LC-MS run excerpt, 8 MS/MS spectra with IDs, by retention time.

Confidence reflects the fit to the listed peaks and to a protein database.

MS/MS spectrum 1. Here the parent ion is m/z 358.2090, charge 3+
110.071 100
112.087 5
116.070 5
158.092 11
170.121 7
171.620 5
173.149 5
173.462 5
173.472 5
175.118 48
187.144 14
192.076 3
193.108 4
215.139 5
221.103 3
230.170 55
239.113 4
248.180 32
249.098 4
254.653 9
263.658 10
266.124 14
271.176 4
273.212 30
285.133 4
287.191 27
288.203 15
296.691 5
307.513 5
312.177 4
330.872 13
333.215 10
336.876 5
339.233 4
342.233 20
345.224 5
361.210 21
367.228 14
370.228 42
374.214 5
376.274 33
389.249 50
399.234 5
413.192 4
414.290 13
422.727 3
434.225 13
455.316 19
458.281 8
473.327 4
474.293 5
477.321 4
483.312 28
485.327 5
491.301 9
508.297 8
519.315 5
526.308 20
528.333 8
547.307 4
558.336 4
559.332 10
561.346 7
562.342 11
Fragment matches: 175.118 y(1) | 288.203 y(2) | 389.249 y(3) | 526.308 y(4) | 263.658 y(4)^2 | 287.191 b(1) | 434.225 b(2) | 547.307 b(3) | 158.092 y(1)-NH3 | 271.176 y(2)-NH3 | 508.297 y(4)-H2O | 254.653 y(4)-H2O^2 | 370.228 b(2)-CH4SO | 483.312 b(3)-CH4SO | 519.315 a(3) | 336.876 precursor-CH4SO^3 | 110.071 H immonium | 112.087 R-NH3 immonium | 230.170 intact tag
Candidate: [TMT6plex]-GM[Oxidation]LHTLR
How sure: 99%
Monoisotopic mass: 1071.6062 Da
Share of listed intensity explained: 53%

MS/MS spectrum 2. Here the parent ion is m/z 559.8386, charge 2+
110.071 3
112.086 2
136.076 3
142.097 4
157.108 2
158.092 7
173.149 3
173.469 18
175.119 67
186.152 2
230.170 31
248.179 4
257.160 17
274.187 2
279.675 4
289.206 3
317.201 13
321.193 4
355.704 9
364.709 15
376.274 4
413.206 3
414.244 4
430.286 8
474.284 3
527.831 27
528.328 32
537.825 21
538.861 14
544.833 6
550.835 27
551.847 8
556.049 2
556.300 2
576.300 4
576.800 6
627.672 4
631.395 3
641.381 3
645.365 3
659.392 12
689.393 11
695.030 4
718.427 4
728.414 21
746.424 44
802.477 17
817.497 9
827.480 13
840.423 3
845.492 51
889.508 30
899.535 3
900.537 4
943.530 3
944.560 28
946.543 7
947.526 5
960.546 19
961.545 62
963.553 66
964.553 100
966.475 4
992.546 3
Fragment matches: 175.119 y(1) | 274.187 y(2) | 689.393 y(6) | 802.477 y(7) | 317.201 b(1) | 430.286 b(2) | 659.392 b(4) | 746.424 b(5) | 845.492 b(6) | 944.560 b(7) | 157.108 y(1)-H2O | 158.092 y(1)-NH3 | 257.160 y(2)-NH3 | 641.381 b(4)-H2O | 728.414 b(5)-H2O | 827.480 b(6)-H2O | 289.206 a(1) | 631.395 a(4) | 718.427 a(5) | 817.497 a(6) | 550.835 precursor-H2O^2 | 112.086 R-NH3 immonium | 230.170 intact tag
Candidate: [TMT6plex]-SLQTSVVR
How sure: 99%
Monoisotopic mass: 1117.6658 Da
Share of listed intensity explained: 43%

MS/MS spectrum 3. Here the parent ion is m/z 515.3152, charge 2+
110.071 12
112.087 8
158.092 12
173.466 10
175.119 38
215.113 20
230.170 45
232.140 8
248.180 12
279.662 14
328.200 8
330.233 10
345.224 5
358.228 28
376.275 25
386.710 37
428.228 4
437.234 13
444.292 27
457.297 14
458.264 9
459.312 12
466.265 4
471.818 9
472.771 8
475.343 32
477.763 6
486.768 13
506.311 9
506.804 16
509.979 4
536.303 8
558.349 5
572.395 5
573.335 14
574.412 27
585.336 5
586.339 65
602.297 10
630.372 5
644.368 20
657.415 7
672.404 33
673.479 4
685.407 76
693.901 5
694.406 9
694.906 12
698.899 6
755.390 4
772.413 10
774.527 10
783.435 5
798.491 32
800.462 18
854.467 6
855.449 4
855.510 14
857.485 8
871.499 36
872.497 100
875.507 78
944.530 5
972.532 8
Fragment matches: 175.119 y(1) | 232.140 y(2) | 345.224 y(3) | 444.292 y(4) | 573.335 y(5) | 672.404 y(6) | 358.228 b(1) | 457.297 b(2) | 586.339 b(3) | 685.407 b(4) | 798.491 b(5) | 855.510 b(6) | 158.092 y(1)-NH3 | 215.113 y(2)-NH3 | 328.200 y(3)-NH3 | 330.233 a(1) | 558.349 a(3) | 657.415 a(4) | 506.311 precursor-H2O^2 | 506.804 precursor-NH3^2 | 112.087 R-NH3 immonium | 230.170 intact tag
Candidate: [TMT6plex]-QVEVIGR
How sure: 99%
Monoisotopic mass: 1028.6181 Da
Share of listed intensity explained: 44%
Apparently also in the isolation window: [TMT6plex]-RGDVDTVVVK[TMT6plex] [z=3] - 376.275 y(1) | 475.343 y(2) | 574.412 y(3) | 673.479 y(4) | 772.413 b(5) | 774.527 y(5) | 972.532 b(7)

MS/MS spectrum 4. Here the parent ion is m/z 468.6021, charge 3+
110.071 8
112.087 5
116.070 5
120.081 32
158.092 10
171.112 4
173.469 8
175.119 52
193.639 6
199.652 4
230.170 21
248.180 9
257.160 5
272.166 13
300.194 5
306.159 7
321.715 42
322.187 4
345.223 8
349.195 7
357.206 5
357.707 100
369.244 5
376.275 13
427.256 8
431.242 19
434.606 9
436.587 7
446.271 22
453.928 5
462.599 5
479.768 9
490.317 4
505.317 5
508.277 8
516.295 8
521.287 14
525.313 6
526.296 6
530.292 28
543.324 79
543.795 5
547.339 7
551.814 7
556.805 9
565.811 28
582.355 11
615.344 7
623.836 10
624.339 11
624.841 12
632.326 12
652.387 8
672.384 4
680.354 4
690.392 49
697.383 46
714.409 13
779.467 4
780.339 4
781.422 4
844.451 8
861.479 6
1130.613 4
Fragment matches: 175.119 y(1) | 345.223 y(3) | 446.271 y(4) | 543.324 y(5) | 272.166 y(5)^2 | 690.392 y(6) | 193.639 b(1)^2 | 300.194 b(3)^2 | 714.409 b(4) | 357.707 b(4)^2 | 861.479 b(5) | 431.242 b(5)^2 | 479.768 b(6)^2 | 530.292 b(7)^2 | 1130.613 b(8) | 565.811 b(8)^2 | 615.344 b(9)^2 | 158.092 y(1)-NH3 | 257.160 y(2)-NH3 | 525.313 y(5)-H2O | 526.296 y(5)-NH3 | 672.384 y(6)-H2O | 582.355 b(3)-NH3 | 697.383 b(4)-NH3 | 349.195 b(4)-NH3^2 | 844.451 b(5)-NH3 | 521.287 b(7)-H2O^2 | 556.805 b(8)-H2O^2 | 462.599 precursor-H2O^3 | 171.112 internal-AV | 112.087 R-NH3 immonium | 120.081 F immonium | 230.170 intact tag
Candidate: [TMT6plex]-RVNDFPTAVR
How sure: 99%
Monoisotopic mass: 1402.7884 Da
Share of listed intensity explained: 72%

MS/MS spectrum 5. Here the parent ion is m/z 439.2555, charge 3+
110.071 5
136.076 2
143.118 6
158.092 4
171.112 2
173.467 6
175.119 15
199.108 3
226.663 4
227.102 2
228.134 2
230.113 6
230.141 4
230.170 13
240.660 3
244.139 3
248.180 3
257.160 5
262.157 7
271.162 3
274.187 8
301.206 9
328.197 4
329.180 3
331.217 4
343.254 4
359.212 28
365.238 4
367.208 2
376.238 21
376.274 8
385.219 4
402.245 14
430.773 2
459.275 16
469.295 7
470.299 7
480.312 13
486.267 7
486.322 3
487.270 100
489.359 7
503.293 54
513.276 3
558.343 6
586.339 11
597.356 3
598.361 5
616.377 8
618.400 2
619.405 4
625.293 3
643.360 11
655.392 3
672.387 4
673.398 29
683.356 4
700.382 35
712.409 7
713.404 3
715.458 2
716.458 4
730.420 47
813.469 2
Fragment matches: 175.119 y(1) | 274.187 y(2) | 402.245 y(3) | 503.293 y(4) | 616.377 y(5) | 673.398 y(6) | 730.420 y(7) | 359.212 b(1) | 487.270 b(2) | 586.339 b(3) | 643.360 b(4) | 700.382 b(5) | 813.469 b(6) | 158.092 y(1)-NH3 | 257.160 y(2)-NH3 | 385.219 y(3)-NH3 | 486.267 y(4)-NH3 | 598.361 y(5)-H2O | 655.392 y(6)-H2O | 328.197 y(6)-H2O^2 | 712.409 y(7)-H2O | 683.356 b(5)-NH3 | 331.217 a(1) | 459.275 a(2) | 558.343 a(3) | 672.387 a(5) | 143.118 internal-GL-CO | 171.112 internal-GL | 228.134 internal-QV | 230.113 internal-TQ | 329.180 internal-TQV | 230.170 intact tag
Candidate: [TMT6plex]-EQVGGLTQVR
How sure: 99%
Monoisotopic mass: 1314.7459 Da
Share of listed intensity explained: 75%
Apparently also in the isolation window: [TMT6plex]-APAQPELK[TMT6plex] [z=3] - 376.274 y(1) | 469.295 b(3) | 489.359 y(2) | 597.356 b(4) | 618.400 y(3) | 715.458 y(4)

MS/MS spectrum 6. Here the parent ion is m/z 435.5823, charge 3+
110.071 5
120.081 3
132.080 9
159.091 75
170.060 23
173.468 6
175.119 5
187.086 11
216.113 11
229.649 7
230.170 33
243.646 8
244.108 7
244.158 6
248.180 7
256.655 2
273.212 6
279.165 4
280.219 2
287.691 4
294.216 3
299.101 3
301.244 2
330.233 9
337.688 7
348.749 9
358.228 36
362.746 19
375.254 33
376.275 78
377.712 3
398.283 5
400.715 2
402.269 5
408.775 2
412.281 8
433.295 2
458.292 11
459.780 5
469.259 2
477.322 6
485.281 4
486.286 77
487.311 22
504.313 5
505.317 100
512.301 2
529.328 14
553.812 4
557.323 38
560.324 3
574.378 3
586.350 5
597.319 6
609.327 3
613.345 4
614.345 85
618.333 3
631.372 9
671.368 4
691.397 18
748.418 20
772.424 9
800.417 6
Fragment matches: 376.275 y(1) | 505.317 y(2) | 691.397 y(3) | 748.418 y(4) | 358.228 b(1) | 486.286 b(2) | 557.323 b(3) | 614.345 b(4) | 800.417 b(5) | 487.311 y(2)-H2O | 244.158 y(2)-H2O^2 | 337.688 y(3)-NH3^2 | 469.259 b(2)-NH3 | 597.319 b(4)-NH3 | 330.233 a(1) | 458.292 a(2) | 529.328 a(3) | 586.350 a(4) | 772.424 a(5) | 216.113 internal-GW-CO | 244.108 internal-GW | 159.091 W immonium | 230.170 intact tag
Candidate: [TMT6plex]-QQAGWEK[TMT6plex]
How sure: 99%
Monoisotopic mass: 1303.7290 Da
Share of listed intensity explained: 73%

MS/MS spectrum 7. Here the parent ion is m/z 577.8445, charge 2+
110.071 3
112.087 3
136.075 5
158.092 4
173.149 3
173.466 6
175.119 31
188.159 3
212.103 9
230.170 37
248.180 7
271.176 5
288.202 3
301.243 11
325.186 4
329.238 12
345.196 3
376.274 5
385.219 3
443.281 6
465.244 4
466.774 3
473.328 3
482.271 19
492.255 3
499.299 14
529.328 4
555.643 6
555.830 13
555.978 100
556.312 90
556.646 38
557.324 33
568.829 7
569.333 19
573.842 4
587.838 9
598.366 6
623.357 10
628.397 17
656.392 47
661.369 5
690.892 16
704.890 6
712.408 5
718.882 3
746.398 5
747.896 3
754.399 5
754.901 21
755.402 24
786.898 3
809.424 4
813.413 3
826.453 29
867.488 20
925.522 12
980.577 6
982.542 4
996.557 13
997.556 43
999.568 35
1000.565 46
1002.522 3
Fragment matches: 175.119 y(1) | 288.202 y(2) | 499.299 y(4) | 598.366 y(5) | 712.408 y(6) | 826.453 y(7) | 329.238 b(1) | 443.281 b(2) | 557.324 b(3) | 656.392 b(4) | 867.488 b(6) | 980.577 b(7) | 158.092 y(1)-NH3 | 271.176 y(2)-NH3 | 385.219 y(3)-NH3 | 482.271 y(4)-NH3 | 809.424 y(7)-NH3 | 301.243 a(1) | 529.328 a(3) | 628.397 a(4) | 569.333 precursor-NH3^2 | 325.186 internal-PNI | 112.087 R-NH3 immonium | 230.170 intact tag
Candidate: [TMT6plex]-VNNVPNIR
How sure: 99%
Monoisotopic mass: 1153.6770 Da
Share of listed intensity explained: 37%

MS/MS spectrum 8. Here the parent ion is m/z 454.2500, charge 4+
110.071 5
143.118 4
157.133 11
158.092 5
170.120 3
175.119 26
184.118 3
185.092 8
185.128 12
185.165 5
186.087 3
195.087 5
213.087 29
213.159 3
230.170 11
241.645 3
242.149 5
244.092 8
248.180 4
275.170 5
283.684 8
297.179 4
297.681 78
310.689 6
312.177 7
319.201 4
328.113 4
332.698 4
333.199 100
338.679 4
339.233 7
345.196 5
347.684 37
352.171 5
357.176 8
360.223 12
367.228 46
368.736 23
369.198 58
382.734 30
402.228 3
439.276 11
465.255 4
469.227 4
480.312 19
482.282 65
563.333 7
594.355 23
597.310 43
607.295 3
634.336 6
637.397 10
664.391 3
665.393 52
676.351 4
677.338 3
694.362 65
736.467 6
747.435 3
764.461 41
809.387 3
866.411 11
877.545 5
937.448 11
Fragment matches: 175.119 y(1) | 312.177 y(2) | 369.198 y(3) | 482.282 y(4) | 241.645 y(4)^2 | 597.310 y(5) | 694.362 y(6) | 347.684 y(6)^2 | 809.387 y(7) | 866.411 y(8) | 937.448 y(9) | 469.227 y(9)^2 | 367.228 b(1) | 184.118 b(1)^2 | 480.312 b(2) | 594.355 b(3) | 297.681 b(3)^2 | 665.393 b(4) | 333.199 b(4)^2 | 764.461 b(5) | 382.734 b(5)^2 | 877.545 b(6) | 439.276 b(6)^2 | 158.092 y(1)-NH3 | 352.171 y(3)-NH3 | 465.255 y(4)-NH3 | 676.351 y(6)-H2O | 677.338 y(6)-NH3 | 338.679 y(6)-H2O^2 | 747.435 b(5)-NH3 | 339.233 a(1) | 637.397 a(4) | 736.467 a(5) | 157.133 internal-LA-CO | 185.092 internal-DP-CO | 185.128 internal-LA | 185.165 internal-VL-CO | 186.087 internal-NA | 195.087 internal-GH | 213.087 internal-DP | 213.159 internal-VL | 242.149 internal-LAG | 244.092 internal-AGD | 328.113 internal-DPD | 357.176 internal-LAGD | 110.071 H immonium | 230.170 intact tag
Candidate: [TMT6plex]-HINAVLAGDPDIGHR
How sure: 99%
Monoisotopic mass: 1812.9798 Da
Share of listed intensity explained: 90%

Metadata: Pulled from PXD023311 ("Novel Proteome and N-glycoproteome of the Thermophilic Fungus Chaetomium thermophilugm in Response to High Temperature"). Sample from Thermochaetoides thermophila. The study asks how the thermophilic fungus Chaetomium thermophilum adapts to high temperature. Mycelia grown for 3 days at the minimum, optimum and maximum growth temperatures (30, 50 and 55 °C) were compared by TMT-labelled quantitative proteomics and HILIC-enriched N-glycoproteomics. Sample details: strain: CGMCC 3.17990; material: mycelium; medium: CCM medium; time: 3 days growth; temperature: 30, 50 and 55 °C mixed in one TMT set; fraction: 1. The digestion used trypsin. Measured on Q Exactive Plus (HCD).